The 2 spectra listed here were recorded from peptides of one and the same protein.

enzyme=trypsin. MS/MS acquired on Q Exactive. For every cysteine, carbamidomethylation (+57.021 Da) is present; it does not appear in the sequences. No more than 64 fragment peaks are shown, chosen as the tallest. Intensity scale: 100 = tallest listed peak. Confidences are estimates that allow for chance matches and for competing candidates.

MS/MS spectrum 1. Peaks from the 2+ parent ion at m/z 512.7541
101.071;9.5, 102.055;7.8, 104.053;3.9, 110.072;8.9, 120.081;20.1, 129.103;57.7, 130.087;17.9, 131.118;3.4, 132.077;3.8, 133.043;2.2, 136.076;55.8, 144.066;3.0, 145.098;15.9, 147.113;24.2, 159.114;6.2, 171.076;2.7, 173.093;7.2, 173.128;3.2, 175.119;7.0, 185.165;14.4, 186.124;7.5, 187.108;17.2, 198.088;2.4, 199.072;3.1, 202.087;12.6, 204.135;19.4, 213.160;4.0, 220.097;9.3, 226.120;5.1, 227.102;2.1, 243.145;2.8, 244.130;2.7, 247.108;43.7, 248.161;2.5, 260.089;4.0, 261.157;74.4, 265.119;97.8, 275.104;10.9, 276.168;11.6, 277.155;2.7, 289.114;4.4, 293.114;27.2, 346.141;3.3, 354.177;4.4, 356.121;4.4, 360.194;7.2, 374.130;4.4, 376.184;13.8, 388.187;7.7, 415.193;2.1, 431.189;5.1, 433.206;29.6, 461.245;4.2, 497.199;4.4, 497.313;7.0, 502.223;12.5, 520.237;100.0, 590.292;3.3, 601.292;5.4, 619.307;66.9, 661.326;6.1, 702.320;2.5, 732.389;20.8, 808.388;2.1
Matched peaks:
147.113 y1 +K
204.135 y2 +G
261.157 y3 +G
376.184 y4 +D
433.206 y5 +G
520.237 y6 +S
619.307 y7 +V
732.389 y8 +I
293.114 b2 +EY
129.103 y1-H2O
130.087 y1-NH3
186.124 y2-H2O
187.108 y2-NH3
243.145 y3-H2O
244.130 y3-NH3
415.193 y5-H2O
502.223 y6-H2O
601.292 y7-H2O
275.104 b2-H2O
388.187 b3-H2O
102.055 a1
265.119 a2
185.165 internal IV-CO
213.160 internal IV
260.089 internal SGD
277.155 internal YI
136.076 Y immonium
Peptide: EYIVSGDGGK [99%]

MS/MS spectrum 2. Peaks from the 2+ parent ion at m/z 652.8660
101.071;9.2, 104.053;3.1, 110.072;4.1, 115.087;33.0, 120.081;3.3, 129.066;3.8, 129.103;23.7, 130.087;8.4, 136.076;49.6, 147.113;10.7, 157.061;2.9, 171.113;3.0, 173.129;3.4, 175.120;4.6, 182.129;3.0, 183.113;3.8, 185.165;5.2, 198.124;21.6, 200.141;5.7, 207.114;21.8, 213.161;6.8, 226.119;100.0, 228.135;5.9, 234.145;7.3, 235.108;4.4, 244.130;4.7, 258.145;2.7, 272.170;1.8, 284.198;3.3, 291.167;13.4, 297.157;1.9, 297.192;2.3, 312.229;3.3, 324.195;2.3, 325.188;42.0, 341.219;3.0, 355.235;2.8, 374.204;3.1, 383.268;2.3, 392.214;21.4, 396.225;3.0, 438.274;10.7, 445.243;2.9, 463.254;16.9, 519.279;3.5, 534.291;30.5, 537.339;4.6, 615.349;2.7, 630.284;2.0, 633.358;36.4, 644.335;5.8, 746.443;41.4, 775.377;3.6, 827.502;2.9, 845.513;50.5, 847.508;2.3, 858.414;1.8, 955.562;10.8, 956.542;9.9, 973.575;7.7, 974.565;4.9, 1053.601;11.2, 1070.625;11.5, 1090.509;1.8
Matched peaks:
147.113 y1 +K
234.145 y2 +S
291.167 y3 +G
392.214 y4 +T
463.254 y5 +A
534.291 y6 +A
633.358 y7 +V
746.443 y8 +I
845.513 y9 +V
973.575 y10 +Q
1070.625 y11 +P
235.108 b2 +YA
129.103 y1-H2O
130.087 y1-NH3
374.204 y4-H2O
445.243 y5-H2O
615.349 y7-H2O
827.502 y9-H2O
955.562 y10-H2O
956.542 y10-NH3
1053.601 y11-NH3
207.114 a2
171.113 internal VA
185.165 internal VI-CO
198.124 internal PQ-CO
200.141 internal QV-CO
213.161 internal VI
226.119 internal PQ
228.135 internal QV
244.130 internal AAT
284.198 internal IVA
297.157 internal APQ
312.229 internal VIV
325.188 internal PQV
341.219 internal QVI
355.235 internal IVAA
383.268 internal VIVA
396.225 internal APQV
438.274 internal PQVI
537.339 internal PQVIV
101.071 Q immonium
136.076 Y immonium
Peptide: YAPQVIVAATGSK [99%]

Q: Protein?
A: Fe/B12 periplasmic-binding domain-containing protein (HMPREF9195_00869, A0AA87TGX8, Treponema medium).

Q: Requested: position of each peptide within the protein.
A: EYIVSGDGGK (72-81), YAPQVIVAATGSK (243-255).

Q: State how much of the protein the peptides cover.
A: 7% of the sequence (23 out of 340 residues).